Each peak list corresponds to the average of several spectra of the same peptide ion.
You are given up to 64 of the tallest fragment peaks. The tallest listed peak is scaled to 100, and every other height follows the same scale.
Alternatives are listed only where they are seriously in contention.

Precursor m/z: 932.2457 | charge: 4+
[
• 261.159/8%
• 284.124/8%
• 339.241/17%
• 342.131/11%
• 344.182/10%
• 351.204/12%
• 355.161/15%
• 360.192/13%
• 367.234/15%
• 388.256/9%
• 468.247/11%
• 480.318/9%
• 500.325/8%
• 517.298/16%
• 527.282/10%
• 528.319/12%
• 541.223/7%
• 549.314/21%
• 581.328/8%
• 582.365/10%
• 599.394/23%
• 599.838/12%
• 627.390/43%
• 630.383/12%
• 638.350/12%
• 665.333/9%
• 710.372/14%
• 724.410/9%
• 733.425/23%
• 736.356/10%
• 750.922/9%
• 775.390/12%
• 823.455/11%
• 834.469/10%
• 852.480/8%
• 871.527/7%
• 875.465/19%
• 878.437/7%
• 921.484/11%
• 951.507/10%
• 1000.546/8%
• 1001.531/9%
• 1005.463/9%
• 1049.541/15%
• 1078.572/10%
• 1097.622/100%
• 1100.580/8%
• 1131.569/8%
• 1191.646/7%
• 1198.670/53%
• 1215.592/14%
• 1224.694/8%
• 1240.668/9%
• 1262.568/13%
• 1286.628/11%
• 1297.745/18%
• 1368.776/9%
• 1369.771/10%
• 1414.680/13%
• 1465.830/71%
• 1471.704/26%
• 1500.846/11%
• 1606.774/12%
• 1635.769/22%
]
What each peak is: 388.26: y3 +LQK, 517.30: y4 +E, 630.38: y5 +L, 871.53: y7 +QL, 1097.62: y9 +PE, 549.31: y9++, 1198.67: y10 +T, 599.84: y10++, 1297.75: y11 +V, 1368.78: y12 +A, 1465.83: y13 +P, 733.43: y13++, 261.16: b2 +FL, 528.32: b5 +GPL, 627.39: b6 +V, 1500.85: b14, 750.92: b14++, 921.48: b17++ +PED, 1049.54: b20++ +AQG, 724.41: y13-H2O++, 500.33: a5, 599.39: a6, 342.13: PED internal, 355.16: PEQ internal, 367.23: GPLV internal, 468.25: PEQL internal, 541.22: PEDAQ internal, 581.33: PEQLL internal, 710.37: PEQLLE internal, 1369.77: y12 13C
Rank 1: FLGPLVPIPAMHQVPEDAQGYPAVTPEQLLELQK
Match probability: 0.99
Runners-up: n/a
Mods: none
Formula: C172H269N41O49S
Theoretical neutral mass: 3724.9539 Da
Share of listed intensity explained: 60%
Protein's organism: Escherichia coli
Order taken from the database: F1-L2, G3-L5, P7-V14, P15-D17, A18-G20, P26-E27, Q28-L29, L32-K34

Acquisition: Material from Escherichia coli was analysed. The method of fragmentation was HCD.